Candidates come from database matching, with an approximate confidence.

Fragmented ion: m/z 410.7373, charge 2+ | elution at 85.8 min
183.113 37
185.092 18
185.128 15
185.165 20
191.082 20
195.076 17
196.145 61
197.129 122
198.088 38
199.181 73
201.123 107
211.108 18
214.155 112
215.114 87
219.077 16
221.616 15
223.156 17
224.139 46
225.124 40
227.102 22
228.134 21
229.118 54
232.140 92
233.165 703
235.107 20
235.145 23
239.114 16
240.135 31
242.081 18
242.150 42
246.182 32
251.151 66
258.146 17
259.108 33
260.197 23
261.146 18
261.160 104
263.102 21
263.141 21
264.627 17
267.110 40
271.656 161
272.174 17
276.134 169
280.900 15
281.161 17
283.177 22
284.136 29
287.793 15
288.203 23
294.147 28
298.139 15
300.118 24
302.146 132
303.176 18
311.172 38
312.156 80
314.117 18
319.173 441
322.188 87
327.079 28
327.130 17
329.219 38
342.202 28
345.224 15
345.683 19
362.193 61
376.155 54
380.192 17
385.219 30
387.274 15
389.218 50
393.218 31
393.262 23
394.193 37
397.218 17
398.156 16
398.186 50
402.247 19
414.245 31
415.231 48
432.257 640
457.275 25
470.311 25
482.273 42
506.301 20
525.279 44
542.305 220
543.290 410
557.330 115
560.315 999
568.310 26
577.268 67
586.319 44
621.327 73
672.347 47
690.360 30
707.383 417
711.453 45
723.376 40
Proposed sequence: LFQLSGR
ID confidence: confident, 99%
Alternatives: none found
Modifications: none
Error: -0.3 ppm
Share of listed intensity explained: 67%
Matched peaks: int. LS-H2O at 183.11 | int. LS at 201.12 | int. QL-CO at 214.16 | y2-NH3 at 215.11 | y2 at 232.14 | a2 at 233.17 | int. LSG-H2O at 240.14 | int. QL at 242.15 | int. LSG at 258.15 | b2 at 261.16 | y5-H2O++ at 271.66 | int. FQ at 276.13 | y3-NH3 at 302.15 | y3 at 319.17 | y6-NH3++ at 345.68 | b3 at 389.22 | y4-H2O at 414.25 | y4-NH3 at 415.23 | y4 at 432.26 | y5-H2O at 542.31 | y5-NH3 at 543.29 | y5 at 560.32 | y6-NH3 at 690.36 | y6 at 707.38

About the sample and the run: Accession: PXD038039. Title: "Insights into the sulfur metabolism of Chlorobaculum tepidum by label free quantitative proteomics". Sample origin: Chlorobaculum tepidum TLS. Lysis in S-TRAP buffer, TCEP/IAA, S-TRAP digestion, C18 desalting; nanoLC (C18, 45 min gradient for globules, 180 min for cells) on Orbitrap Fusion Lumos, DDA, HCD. Sample details: material: whole cell lysate; time: 40 hours post incubation. Digestion of the proteins employed trypsin. Fragmentation mode: HCD.